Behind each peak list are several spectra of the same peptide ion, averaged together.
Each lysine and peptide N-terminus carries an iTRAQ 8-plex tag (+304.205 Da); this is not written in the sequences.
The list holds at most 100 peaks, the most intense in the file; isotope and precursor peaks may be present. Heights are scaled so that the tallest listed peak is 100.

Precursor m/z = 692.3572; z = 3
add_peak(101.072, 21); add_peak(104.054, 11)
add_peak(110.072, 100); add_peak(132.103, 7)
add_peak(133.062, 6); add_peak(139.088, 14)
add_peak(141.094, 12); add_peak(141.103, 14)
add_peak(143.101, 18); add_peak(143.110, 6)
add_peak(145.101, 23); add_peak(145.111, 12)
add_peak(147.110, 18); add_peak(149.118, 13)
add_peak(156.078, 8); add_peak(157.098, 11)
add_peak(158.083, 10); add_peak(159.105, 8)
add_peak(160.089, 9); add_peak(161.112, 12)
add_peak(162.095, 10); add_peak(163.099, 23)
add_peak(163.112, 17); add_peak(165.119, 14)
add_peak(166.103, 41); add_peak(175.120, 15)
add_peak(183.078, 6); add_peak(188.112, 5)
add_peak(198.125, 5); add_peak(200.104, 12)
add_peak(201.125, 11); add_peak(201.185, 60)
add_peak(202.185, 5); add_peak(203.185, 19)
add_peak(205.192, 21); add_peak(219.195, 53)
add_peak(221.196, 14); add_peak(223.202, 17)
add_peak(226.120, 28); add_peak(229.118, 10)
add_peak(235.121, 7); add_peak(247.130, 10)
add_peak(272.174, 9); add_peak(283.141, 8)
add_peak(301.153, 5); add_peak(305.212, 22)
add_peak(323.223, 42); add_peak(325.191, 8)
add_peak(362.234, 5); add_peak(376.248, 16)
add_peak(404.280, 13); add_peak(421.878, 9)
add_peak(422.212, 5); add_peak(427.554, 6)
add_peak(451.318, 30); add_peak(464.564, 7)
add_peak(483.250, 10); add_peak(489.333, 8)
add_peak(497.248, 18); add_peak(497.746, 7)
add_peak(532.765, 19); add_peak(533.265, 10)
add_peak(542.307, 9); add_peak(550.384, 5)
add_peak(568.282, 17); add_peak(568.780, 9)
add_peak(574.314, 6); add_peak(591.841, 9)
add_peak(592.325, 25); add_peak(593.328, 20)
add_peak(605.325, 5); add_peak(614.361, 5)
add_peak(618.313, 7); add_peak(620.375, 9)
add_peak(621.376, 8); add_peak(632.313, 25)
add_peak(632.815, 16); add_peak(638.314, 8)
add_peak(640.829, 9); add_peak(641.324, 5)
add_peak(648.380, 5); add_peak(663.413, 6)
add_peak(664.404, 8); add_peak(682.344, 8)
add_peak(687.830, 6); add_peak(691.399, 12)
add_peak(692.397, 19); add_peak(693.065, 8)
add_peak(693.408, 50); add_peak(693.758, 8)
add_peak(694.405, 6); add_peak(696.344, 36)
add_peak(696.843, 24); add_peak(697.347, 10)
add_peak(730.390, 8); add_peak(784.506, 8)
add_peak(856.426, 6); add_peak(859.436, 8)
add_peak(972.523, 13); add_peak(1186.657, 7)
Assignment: GNEHNHAAQQPQVLDI
Est. probability: 0.99
Lower-ranked matches: -
Mods: only the fixed ones; Formula: C81[13C]7H139N28[15N]O29; Share of listed intensity explained: 27%; Bonds covered: 10 of 15; Source protein: Large ribosomal subunit protein uL13 (rplM, P0AA10); Stretches of unproven order: N2-E3, H4-N5, P11-L14
Assignments: {"101.072": "immonium Q", "110.072": "immonium H", "132.103": "y1", "229.118": "y2-H2O", "247.130": "y2", "305.212": "cleaved tag", "325.191": "internal-PQV", "362.234": "b1", "497.248": "b6++", "497.746": "b6++ isotope", "532.765": "b7++", "533.265": "b7++ isotope", "568.282": "b8++", "568.780": "b8++ isotope", "605.325": "b3", "632.313": "b9++", "632.815": "b9++ isotope", "687.830": "b10-NH3++", "696.344": "b10++", "696.843": "b10++ isotope", "697.347": "b10++ 2nd isotope", "856.426": "b5"}

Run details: Material from Escherichia coli was analysed. Fragmentation technique: HCD.